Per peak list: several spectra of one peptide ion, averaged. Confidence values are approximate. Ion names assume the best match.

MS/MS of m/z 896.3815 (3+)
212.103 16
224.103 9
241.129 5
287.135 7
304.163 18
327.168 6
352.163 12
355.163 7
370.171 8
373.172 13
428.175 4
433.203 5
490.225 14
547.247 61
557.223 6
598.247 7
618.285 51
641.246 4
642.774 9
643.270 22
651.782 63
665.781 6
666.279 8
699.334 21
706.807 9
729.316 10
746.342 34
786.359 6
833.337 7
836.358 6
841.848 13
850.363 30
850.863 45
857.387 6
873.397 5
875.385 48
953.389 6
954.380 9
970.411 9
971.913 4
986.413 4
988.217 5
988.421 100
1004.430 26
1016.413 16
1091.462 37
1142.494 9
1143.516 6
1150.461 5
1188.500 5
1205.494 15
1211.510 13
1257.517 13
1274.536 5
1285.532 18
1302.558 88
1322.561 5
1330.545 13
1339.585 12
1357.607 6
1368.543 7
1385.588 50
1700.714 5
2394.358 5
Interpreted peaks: 304.163: y2 +ER | 433.203: y3 +E | 490.225: y4 +G | 547.247: y5 +G | 618.285: y6 +A | 746.342: y7 +Q | 875.385: y8 +E | 1004.430: y9 +E | 1091.462: y10 +S | 1205.494: y11 +N | 1302.558: y12 +P | 651.782: y12^2+ | 850.363: y16^2+ | 373.172: b3 +KDE | 699.334: b6 +PTQ | 786.359: b7 +S | 873.397: b8 +S | 988.421: b9 +D | 1142.494: b11 +PG | 1257.517: b12 +S(fo) | 1385.588: b13 +Q | 287.135: y2-NH3 | 729.316: y7-NH3 | 986.413: y9-H2O | 1285.532: y12-NH3 | 642.774: y12-H2O^2+ | 643.270: y12-NH3^2+ | 706.807: y13-H2O^2+ | 841.848: y16-NH3^2+ | 355.163: b3-H2O | 970.411: b9-H2O | 1368.543: b13-NH3 | 212.103: internal-PN | 327.168: internal-PTQ | 428.175: internal-PNSE | 557.223: internal-PNSEE | 850.863: y16^2+ M+1 | 1143.516: b11 M+1
Shortlist:
  KDEPTQSSDPGS(fo)QPNSEEQAGGEER (prob. 99%)
Formula: C105H163N33O50; Intensity explained: 83%; Bond coverage: 18 of 24; From protein: ATP-dependent Clp protease ATP-binding subunit ClpA (clpA, P0ABH9); Protein positions: 144-168; Order not shown by the fragments: K1-E3, P4-Q6, P10-G11, E24-R25

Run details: This sample is of Escherichia coli origin. Fragmentation = HCD.